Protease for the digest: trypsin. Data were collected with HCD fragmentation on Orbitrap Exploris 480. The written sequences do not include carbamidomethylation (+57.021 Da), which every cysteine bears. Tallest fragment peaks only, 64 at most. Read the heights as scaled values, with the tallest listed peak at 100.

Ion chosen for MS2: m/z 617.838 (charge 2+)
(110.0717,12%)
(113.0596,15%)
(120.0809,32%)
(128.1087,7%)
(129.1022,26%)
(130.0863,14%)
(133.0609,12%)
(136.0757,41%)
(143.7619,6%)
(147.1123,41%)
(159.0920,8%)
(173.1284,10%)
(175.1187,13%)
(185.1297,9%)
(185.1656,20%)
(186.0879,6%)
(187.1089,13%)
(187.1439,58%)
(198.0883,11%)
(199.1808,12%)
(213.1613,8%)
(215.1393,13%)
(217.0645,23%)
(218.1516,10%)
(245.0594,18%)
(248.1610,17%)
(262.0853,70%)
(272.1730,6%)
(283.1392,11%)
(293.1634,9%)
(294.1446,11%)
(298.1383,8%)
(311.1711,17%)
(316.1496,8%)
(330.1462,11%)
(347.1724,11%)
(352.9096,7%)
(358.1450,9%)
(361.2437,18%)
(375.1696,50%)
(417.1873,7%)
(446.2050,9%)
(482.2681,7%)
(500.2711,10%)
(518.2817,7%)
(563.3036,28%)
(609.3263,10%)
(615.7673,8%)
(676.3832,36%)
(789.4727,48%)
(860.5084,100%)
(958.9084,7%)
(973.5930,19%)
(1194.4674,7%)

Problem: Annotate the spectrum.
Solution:
  129.1022 y_1-H2O
  130.0863 y_1-NH3
  147.1123 y_1
  185.1297 int. IA
  187.1439 int. LT-CO
  198.0883 b_2-CH4SO
  215.1393 int. LT
  245.0594 b_2-NH3
  248.1610 y_2
  262.0853 b_2
  298.1383 int. LSD-H2O
  311.1711 b_3-CH4SO
  316.1496 int. LSD
  347.1724 a_3
  358.1450 b_3-NH3
  361.2437 y_3
  375.1696 b_3
  446.2050 b_4
  563.3036 y_5
  609.3263 prec-NH3++
  676.3832 y_6
  789.4727 y_7
  860.5084 y_8
  973.5930 y_9

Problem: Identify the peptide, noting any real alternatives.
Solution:
1. M[+15.9949]NIALLSDLTK (secure, 99%)

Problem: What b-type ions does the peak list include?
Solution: b2, b3 and b4.

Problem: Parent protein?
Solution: Thioredoxin-dependent peroxide reductase, mitochondrial (PRDX3, P30048), residues 156 to 166.

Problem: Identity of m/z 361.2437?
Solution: What appears at m/z 361.2437 is y_3, namely the last 3 residues (LTK), charge 1+.

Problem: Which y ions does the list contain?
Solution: y1, y2, y3, y5, y6, y7, y8 and y9.